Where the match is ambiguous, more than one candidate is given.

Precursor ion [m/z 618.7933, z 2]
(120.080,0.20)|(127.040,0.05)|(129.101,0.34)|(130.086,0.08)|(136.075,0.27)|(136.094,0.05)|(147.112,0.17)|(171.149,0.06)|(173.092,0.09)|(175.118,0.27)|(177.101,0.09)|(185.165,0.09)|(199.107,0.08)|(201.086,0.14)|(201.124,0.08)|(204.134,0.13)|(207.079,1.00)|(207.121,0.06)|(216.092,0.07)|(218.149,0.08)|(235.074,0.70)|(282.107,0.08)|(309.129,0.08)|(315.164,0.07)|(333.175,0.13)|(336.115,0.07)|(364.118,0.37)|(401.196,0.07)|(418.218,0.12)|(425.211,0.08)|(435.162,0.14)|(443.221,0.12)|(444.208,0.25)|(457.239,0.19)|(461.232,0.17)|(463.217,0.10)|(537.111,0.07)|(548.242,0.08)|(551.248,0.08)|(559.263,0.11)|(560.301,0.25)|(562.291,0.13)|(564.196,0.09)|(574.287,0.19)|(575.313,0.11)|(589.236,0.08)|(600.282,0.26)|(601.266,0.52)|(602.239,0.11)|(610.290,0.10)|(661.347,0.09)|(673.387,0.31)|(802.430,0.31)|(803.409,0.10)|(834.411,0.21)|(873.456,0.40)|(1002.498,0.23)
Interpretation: M[+31.9898]AEAELVQEGK
Conf.: fairly confident
Chemical formula: C50H85N13O21S | Mass error: +1.4 ppm | Share of listed intensity explained: 56% | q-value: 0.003 | Precursor neutral mass: 1235.572 Da | Order not shown by the fragments: M1-A2
Annotated peaks: 207.079 a2+, 235.074 b2+, 873.456 y8+, 364.118 b3+, 129.101 y1-H2O+, 673.387 y6+, 802.430 y7+, 560.301 y5+, 444.208 y4-NH3+, 1002.498 y9+, 461.232 y4+, 147.112 y1+, 435.162 b4+, 201.086 int AE, 204.134 y2+, 333.175 y3+, 443.221 y4-H2O+, 610.290 precursor-NH3++, 564.196 b5+, 173.092 int AE-CO, 130.086 y1-NH3+, 315.164 y3-H2O+

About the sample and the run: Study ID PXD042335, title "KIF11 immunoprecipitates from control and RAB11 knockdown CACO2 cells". Sample: Homo sapiens. Conditions of this sample: strain: Caco2; material: cell lysate immunoprecipitate. Enzymatic digestion was performed using trypsin. Instrument used: Q Exactive HF. Fragmentation used: HCD.